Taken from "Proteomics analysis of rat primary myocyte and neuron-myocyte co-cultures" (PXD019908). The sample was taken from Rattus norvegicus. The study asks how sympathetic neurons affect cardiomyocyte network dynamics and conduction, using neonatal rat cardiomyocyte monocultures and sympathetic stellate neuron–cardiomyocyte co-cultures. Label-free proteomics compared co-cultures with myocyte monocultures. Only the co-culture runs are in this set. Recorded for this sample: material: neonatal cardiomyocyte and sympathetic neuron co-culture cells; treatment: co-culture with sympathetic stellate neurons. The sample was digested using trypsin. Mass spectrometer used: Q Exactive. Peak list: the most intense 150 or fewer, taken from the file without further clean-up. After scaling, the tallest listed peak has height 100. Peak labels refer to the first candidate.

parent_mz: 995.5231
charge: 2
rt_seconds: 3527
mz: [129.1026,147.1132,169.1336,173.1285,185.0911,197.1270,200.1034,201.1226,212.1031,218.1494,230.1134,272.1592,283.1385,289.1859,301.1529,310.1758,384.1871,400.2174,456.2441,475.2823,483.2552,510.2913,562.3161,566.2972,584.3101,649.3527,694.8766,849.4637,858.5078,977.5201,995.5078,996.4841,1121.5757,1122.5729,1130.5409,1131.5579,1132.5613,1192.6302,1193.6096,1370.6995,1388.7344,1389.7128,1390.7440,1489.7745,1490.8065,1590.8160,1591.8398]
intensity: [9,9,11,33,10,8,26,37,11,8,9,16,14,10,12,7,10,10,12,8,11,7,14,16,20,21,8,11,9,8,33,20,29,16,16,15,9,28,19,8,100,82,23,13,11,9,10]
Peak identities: 147.11 = y1 +K, 218.15 = y2 +A, 475.28 = y5 +GTV, 562.32 = y6 +S, 649.35 = y7 +S, 849.46 = y9 +SL, 977.52 = y10 +Q, 1121.58 = y12 +GS, 1388.73 = y15 +PVA, 694.88 = y15^2, 1489.77 = y16 +T, 1590.82 = y17 +T, 201.12 = b2 +SI, 272.16 = b3 +A, 400.22 = b4 +Q, 129.10 = y1-18, 483.26 = b5-18, 584.31 = b6-18, 173.13 = a2, 169.13 = internal PV-28, 197.13 = internal PV, 200.10 = internal AQ, 212.10 = internal QT-18, 230.11 = internal QT, 1122.57 = y12 13C
Suggested sequence: SIAQTTPVAGSQSLSSGTVAK [99%]
Modified residues: none; Chemical formula: C83H144N24O32; Precursor mass error: -3.1 ppm; Bond coverage: 13 of 20; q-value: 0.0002; Neutral mass: 1989.032 Da